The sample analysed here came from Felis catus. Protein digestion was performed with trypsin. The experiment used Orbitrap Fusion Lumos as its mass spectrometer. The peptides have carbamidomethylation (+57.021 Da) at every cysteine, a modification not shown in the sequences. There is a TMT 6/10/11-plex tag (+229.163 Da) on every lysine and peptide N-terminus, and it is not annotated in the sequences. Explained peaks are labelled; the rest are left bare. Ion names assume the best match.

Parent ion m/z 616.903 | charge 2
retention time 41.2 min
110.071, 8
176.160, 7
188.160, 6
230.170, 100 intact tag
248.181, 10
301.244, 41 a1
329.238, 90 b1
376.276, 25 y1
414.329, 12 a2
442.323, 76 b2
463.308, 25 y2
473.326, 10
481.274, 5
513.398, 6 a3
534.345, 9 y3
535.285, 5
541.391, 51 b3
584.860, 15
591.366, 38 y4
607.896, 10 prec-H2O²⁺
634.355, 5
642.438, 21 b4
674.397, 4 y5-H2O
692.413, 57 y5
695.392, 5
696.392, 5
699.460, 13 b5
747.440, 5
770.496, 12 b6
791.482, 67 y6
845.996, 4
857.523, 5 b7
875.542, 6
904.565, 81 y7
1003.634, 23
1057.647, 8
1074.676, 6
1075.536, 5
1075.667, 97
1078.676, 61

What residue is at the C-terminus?
Lysine (K).

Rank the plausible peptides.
{"VIVTGASK": 0.99}